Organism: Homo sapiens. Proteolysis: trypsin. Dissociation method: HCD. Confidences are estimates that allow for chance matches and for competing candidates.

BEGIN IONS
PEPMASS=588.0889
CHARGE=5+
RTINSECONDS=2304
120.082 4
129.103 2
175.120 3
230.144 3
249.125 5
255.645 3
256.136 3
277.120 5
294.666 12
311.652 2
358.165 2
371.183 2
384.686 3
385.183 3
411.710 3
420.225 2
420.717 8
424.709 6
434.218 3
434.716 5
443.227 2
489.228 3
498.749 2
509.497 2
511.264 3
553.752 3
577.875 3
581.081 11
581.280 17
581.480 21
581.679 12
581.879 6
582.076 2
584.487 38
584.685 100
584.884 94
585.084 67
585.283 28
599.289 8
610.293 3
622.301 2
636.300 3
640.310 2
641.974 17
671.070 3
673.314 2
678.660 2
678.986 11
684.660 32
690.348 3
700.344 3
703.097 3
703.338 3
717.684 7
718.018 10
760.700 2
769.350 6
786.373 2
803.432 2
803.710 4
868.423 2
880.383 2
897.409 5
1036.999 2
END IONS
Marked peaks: 120.08 (b2-H2O++), 175.12 (y1), 230.14 (y3++), 255.65 (b4-H2O++), 256.14 (b4-NH3++), 294.67 (y4++), 358.17 (int EEV), 384.69 (b6-H2O++), 385.18 (b6-NH3++), 424.71 (y6++), 434.22 (b7-H2O++), 434.72 (b7-NH3++), 443.23 (b7++), 489.23 (y7++), 498.75 (b8-NH3++), 511.26 (b4-NH3), 553.75 (y8++), 584.49 (precursor-H2O^5), 584.69 (precursor-NH3^5), 584.88 (precursor-NH3^5 M+1), 585.08 (precursor-NH3^5 M+2), 585.28 (precursor-NH3^5 M+3), 599.29 (y13+++), 610.29 (y9++), 640.31 (b5-NH3), 641.97 (y14+++), 684.66 (y15+++), 700.34 (y5-NH3), 717.68 (y16+++), 718.02 (y16+++ M+1), 760.70 (y17+++), 769.35 (b6-NH3), 786.37 (b6), 803.71 (y18+++), 868.42 (b7-NH3)
Sequences that fit:
  QKRDEEVQQYREQLEEMEERQR, probability 0.99
Intensity explained: 77% | Precursor neutral mass: 2935.408 Da